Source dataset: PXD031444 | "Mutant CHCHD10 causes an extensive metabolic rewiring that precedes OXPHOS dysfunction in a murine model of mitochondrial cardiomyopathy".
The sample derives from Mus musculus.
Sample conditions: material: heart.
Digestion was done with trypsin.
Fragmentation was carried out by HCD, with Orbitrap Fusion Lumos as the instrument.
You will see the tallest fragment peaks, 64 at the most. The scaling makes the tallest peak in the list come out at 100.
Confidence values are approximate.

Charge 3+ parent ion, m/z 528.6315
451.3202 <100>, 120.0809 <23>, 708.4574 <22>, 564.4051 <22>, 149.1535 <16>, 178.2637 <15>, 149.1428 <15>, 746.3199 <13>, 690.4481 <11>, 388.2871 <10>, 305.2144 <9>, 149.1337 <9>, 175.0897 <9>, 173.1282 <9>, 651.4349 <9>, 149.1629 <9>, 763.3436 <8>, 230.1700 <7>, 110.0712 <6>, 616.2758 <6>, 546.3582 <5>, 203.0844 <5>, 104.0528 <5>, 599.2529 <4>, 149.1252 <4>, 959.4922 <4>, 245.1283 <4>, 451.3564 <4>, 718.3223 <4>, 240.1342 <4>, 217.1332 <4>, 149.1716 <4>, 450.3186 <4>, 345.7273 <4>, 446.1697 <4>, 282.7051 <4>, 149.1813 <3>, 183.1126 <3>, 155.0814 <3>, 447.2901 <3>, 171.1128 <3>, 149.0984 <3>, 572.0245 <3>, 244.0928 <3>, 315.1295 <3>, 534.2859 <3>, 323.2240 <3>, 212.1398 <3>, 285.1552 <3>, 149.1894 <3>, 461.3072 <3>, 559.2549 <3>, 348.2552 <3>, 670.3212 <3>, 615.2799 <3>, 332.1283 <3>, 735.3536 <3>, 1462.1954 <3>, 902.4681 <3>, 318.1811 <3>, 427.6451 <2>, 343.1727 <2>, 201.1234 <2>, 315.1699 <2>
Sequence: MAENLGFLGSLK[TMTpro], firm, 99%
Mods: a TMTpro tag on K12
Molecular formula: C65[13C]7H119N15[15N]2O20S
Error: +0.8 ppm
Share of listed intensity explained: 62%
Cleavages seen: 10 of 11
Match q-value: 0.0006
Protein match: Succinate--CoA ligase [GDP-forming] subunit beta, mitochondrial (Suclg2, Q9Z2I8)
Location: 208-219
Marked peaks:
y1+ +K[TMTpro] 451.3202
y2+ +L 564.4051
y2++ 282.7051
y3+ +S 651.4349
y4+ +G 708.4574
b2+ +MA 203.0844
b3+ +E 332.1283
b4+ +N 446.1697
b5+ +L 559.2549
b6+ +G 616.2758
b7+ +F 763.3436
y4-H2O+ 690.4481
y4-H2O++ 345.7273
b6-NH3+ 599.2529
b7-NH3+ 746.3199
a2+ 175.0897
a7+ 735.3536
internal LG 171.1128
internal SL-CO 173.1282
internal SL-H2O 183.1126
internal SL 201.1234
internal EN 244.0928
internal NLG 285.1552
internal AEN 315.1295
internal LGF 318.1811
Imm-M 104.0528
Imm-F 120.0809
intact tag 305.2144